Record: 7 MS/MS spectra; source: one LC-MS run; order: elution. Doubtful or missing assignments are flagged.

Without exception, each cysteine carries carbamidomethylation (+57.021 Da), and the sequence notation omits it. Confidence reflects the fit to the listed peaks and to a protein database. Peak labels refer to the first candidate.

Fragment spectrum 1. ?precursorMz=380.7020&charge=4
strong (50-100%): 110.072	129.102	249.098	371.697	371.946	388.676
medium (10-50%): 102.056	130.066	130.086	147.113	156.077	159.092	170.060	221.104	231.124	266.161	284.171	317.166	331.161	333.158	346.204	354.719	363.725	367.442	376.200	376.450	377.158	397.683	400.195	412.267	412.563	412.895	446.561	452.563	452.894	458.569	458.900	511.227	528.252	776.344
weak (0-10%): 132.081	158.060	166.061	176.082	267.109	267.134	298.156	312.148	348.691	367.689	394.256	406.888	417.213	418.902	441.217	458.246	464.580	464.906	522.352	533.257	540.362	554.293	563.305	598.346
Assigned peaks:
- y1 +K, 147.113
- y2 +H, 284.171
- y3 +K, 412.267
- y4 +K, 540.362
- y5++ +W, 363.725
- b2 +EH, 267.109
- b6++, 397.683
- b10+++, 458.569
- y1-H2O, 129.102
- y1-NH3, 130.086
- y2-H2O, 266.161
- y3-H2O, 394.256
- y4-H2O, 522.352
- b2-H2O, 249.098
- b3-H2O, 377.158
- b4-H2O, 533.257
- b4-H2O++, 267.134
- b5-H2O++, 331.161
- b6-H2O, 776.344
- b6-H2O++, 388.676
- a1, 102.056
- prec-H2O++++, 376.200
- prec-NH3++++, 376.450
- int. RQD, 400.195
- int. QRQD, 528.252
- imm H, 110.072
- imm W, 159.092
- b10+++ iso1, 458.900
Proposed peptides:
- EHQRQDWKKHK (confidence 0.99)

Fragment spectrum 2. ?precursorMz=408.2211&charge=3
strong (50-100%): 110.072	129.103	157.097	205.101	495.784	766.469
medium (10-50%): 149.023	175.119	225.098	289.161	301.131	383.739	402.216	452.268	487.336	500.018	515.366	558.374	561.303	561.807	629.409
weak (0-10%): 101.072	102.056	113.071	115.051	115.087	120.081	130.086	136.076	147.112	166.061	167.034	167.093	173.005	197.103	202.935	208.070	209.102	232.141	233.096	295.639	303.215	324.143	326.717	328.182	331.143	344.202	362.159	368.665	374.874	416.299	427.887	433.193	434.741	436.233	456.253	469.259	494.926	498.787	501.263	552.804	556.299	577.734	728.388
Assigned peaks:
- y1 +R, 175.119
- y2 +K, 303.215
- y3 +L, 416.299
- y4 +A, 487.336
- y5 +A, 558.374
- y6 +A, 629.409
- y7 +H, 766.469
- y7++, 383.739
- y8++ +H, 452.268
- y9++ +S, 495.784
- y10++ +M, 561.303
- b2 +TM, 233.096
- b7++, 368.665
- b6-H2O++, 324.143
- a2, 205.101
- prec-H2O+++, 402.216
- int. SH-CO, 197.103
- int. HA, 209.102
- int. SH, 225.098
- int. SHH, 362.159
- int. SHHA, 433.193
- imm H, 110.072
Proposed peptides:
- TMSHHAAALKR (confidence 0.99)

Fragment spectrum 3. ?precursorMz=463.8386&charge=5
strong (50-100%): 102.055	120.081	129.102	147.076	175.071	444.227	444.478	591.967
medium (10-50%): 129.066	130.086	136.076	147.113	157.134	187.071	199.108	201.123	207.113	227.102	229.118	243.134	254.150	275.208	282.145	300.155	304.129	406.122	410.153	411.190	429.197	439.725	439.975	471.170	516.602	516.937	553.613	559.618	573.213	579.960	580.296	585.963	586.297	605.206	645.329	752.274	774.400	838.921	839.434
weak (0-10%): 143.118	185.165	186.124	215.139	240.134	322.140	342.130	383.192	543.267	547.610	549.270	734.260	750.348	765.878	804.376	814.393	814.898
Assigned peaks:
- y1 +K, 147.113
- y2 +K, 275.208
- y12++, 774.400
- y12+++, 516.602
- y13++ +E, 838.921
- y13+++, 559.618
- y14+++ +P, 591.967
- b2 +EG, 187.071
- b3 +L, 300.155
- b4 +E, 429.197
- y1-H2O, 129.102
- y1-NH3, 130.086
- b3-H2O, 282.145
- b4-H2O, 411.190
- a1, 102.055
- int. PED, 342.130
- int. PEDE, 471.170
- y12+++ iso1, 516.937
Proposed peptides:
- EGLELPEDEEEKKKQEEKK (confidence 0.90)

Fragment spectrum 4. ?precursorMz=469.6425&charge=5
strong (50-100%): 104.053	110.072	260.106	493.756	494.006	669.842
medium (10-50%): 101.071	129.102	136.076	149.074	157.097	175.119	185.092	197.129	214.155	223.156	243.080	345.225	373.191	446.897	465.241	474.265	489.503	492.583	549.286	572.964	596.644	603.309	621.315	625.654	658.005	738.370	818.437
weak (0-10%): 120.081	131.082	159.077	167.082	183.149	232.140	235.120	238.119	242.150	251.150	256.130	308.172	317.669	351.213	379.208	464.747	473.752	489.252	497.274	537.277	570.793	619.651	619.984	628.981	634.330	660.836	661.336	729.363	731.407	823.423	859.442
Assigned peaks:
- y1 +R, 175.119
- y2 +G, 232.140
- y3 +L, 345.225
- y4 +E, 474.265
- y5 +E, 603.309
- y6 +K, 731.407
- y7 +S, 818.437
- y8++ +Q, 473.752
- y10++ +GH, 570.793
- y11++ +T, 621.315
- y12++ +P, 669.842
- y12+++, 446.897
- y13++ +H, 738.370
- y13+++, 492.583
- y15++ +GL, 823.423
- y15+++, 549.286
- y16+++ +A, 572.964
- y17+++ +A, 596.644
- y18+++ +S, 625.654
- y19+++ +P, 658.005
- b2 +MQ, 260.106
- b3 +L, 373.191
- y8-H2O++, 464.747
- y8-NH3++, 465.241
- y12-H2O++, 660.836
- y13-H2O++, 729.363
- b2-NH3, 243.080
- int. SA-CO, 131.082
- int. PS-CO, 157.097
- int. SA, 159.077
- int. PS-H2O, 167.082
- int. PS, 185.092
- int. QL-CO, 214.155
- int. LH-CO, 223.156
- int. HP, 235.120
- int. PSA-H2O, 238.119
- int. QL, 242.150
- int. LH, 251.150
- int. PSA, 256.130
- int. GLH, 308.172
- int. AGLH, 379.208
- int. PSAAGL, 497.274
- imm Q, 101.071
- imm M, 104.053
- imm H, 110.072
- y12-H2O++ iso1, 661.336
Proposed peptides:
- MQLPSAAGLHPTGHQSKEELGR (confidence 0.99)

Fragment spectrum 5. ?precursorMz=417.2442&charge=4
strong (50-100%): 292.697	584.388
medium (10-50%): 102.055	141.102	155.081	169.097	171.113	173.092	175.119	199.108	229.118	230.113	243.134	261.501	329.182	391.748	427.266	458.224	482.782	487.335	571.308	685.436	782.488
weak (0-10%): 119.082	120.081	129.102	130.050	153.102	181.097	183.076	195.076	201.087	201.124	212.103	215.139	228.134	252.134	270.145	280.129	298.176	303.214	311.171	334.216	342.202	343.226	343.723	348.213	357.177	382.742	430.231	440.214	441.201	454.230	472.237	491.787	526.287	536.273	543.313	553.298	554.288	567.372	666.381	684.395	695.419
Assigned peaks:
- y1 +R, 175.119
- y2 +K, 303.214
- y4 +AL, 487.335
- y5 +P, 584.388
- y5++, 292.697
- y6 +T, 685.436
- y7 +P, 782.488
- y7++, 391.748
- y7+++, 261.501
- y8++ +A, 427.266
- y9++ +E, 491.787
- b2 +TQ, 230.113
- b3 +V, 329.182
- b4 +E, 458.224
- b5 +L, 571.308
- b6 +L, 684.395
- y6-H2O++, 334.216
- y7-H2O++, 382.742
- y9-H2O++, 482.782
- b2-H2O, 212.103
- b3-H2O, 311.171
- b4-H2O, 440.214
- b4-NH3, 441.201
- b5-H2O, 553.298
- b6-H2O, 666.381
- a4, 430.231
- a5, 543.313
- int. AP-CO, 141.102
- int. AP, 169.097
- int. PT-CO, 171.113
- int. EA-CO, 173.092
- int. PT-H2O, 181.097
- int. EA-H2O, 183.076
- int. PT, 199.108
- int. EA, 201.087
- int. VE-CO, 201.124
- int. EL-CO, 215.139
- int. QV, 228.134
- int. VE, 229.118
- int. EL, 243.134
- int. APT-H2O, 252.134
- int. APT, 270.145
- int. VEL, 342.202
- int. QVE, 357.177
- imm E, 102.055
Proposed peptides:
- TQVELLEAPTPALKR (confidence 0.99)

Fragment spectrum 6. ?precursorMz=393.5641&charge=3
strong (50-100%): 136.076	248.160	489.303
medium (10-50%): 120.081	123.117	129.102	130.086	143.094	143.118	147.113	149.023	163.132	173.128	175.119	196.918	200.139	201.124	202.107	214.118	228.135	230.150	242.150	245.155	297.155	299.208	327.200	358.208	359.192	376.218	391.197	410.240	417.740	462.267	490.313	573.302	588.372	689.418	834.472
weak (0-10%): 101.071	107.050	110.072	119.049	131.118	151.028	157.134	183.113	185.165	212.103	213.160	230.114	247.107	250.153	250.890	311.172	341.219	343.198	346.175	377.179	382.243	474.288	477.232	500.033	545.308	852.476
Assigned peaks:
- y1 +K, 147.113
- y2 +T, 248.160
- y3 +Q, 376.218
- y4 +L, 489.303
- y4++, 245.155
- y5 +V, 588.372
- y6 +T, 689.418
- y7 +Y, 852.476
- b3 +VGG, 214.118
- b4 +I, 327.200
- y1-NH3, 130.086
- y2-H2O, 230.150
- y3-H2O, 358.208
- y3-NH3, 359.192
- y7-H2O, 834.472
- y7-H2O++, 417.740
- b6-H2O, 573.302
- a2, 129.102
- a4, 299.208
- int. TV-CO, 173.128
- int. TV-H2O, 183.113
- int. VL-CO, 185.165
- int. TV, 201.124
- int. QT-H2O, 212.103
- int. VL, 213.160
- int. GGI, 228.135
- int. QT, 230.114
- int. LQ, 242.150
- int. VLQ, 341.219
- int. LQT, 343.198
- int. GGIY, 391.197
- imm Q, 101.071
- imm Y, 136.076
Proposed peptides:
- VGGIYTVLQTK (confidence 0.65)
- VGGIYTVIQTK (confidence 0.30)

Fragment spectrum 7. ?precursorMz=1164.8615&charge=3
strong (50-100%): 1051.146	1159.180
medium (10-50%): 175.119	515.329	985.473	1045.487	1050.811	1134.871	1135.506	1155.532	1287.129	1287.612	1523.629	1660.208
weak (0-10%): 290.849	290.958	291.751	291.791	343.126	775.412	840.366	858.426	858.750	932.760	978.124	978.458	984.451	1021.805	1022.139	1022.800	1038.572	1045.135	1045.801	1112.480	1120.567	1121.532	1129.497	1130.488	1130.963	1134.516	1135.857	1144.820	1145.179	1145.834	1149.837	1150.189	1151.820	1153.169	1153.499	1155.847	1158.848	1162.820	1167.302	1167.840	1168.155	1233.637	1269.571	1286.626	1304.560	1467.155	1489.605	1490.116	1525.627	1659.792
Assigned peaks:
- y1 +R, 175.119
- y4 +NLL, 515.329
- y6 +ME, 775.412
- y9 +CGK, 1120.567
- y10 +L, 1233.637
- y15++, 985.473
- b3 +[Acetyl]-AND, 343.126
- b16, 1523.629
- b17++ +R, 840.366
- b21++, 1130.488
- b27++, 1489.605
- prec-H2O+++, 1158.848
- prec-NH3+++, 1159.180
- b27++ iso1, 1490.116
Proposed peptides:
- [Acetyl]-ANDSGGPGGPSPSERDRQYCELCGKMENLLR (confidence 0.90)

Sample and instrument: The sample is from Homo sapiens. Conditions of this sample: strain: HEK293T; medium: DMEM with 10% fetal calf serum and 2 mM glutamine; method: Q Exactive, HCD, label-free. The proteins underwent trypsin digestion. Fragmented using HCD.